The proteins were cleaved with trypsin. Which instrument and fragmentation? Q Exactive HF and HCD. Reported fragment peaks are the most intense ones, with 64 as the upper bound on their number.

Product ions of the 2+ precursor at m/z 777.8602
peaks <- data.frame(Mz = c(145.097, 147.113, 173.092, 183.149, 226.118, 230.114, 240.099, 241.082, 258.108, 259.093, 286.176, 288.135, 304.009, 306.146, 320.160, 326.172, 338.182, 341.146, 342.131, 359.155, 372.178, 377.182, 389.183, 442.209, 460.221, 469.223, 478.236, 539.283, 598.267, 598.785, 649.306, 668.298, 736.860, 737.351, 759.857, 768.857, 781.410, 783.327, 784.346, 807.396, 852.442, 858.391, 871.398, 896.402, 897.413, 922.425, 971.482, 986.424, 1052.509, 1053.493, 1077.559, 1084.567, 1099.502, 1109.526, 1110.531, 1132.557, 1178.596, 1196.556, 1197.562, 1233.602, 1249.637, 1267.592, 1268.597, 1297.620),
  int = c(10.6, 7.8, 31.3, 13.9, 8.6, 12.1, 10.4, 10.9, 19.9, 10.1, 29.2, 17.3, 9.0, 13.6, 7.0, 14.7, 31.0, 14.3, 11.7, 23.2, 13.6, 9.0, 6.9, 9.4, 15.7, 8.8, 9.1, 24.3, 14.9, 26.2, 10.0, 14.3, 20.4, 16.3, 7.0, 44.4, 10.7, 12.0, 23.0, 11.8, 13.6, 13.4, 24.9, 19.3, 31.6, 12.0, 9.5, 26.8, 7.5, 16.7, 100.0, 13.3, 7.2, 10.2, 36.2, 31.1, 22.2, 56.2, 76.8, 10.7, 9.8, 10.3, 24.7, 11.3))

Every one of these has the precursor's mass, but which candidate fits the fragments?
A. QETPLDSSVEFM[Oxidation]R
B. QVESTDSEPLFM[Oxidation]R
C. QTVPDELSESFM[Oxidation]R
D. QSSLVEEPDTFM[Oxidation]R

Option A. For the b and y ions, the match counts are 12 for A, 1 for B, 2 for C and 1 for D.

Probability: 99%
Matched peaks: y3+ = 469.223 | y4+ = 598.267 | y7+ = 871.398 | y8+ = 986.424 | y9+ = 1099.502 | y10+ = 1196.556 | y10++ = 598.785 | y11+ = 1297.620 | y11++ = 649.306 | b2+ = 258.108 | b3+ = 359.155 | b8+ = 858.391 | y7-CH4SO+ = 807.396 | y8-CH4SO+ = 922.425 | y10-CH4SO+ = 1132.557 | b2-H2O+ = 240.099 | b2-NH3+ = 241.082 | b3-H2O+ = 341.146 | b3-NH3+ = 342.131 | a2+ = 230.114 | prec-H2O++ = 768.857 | internal PLD = 326.172 | y10+ iso1 = 1197.562
Looks chimeric with: TALASGGVLDASGDYR (2+, m/z 776.89): b2+ = 173.092 | b3+ = 286.176 | y2+ = 338.182 | y6+ = 668.298 | y7+ = 783.327 | y11+ = 1109.526 | y13+ = 1267.592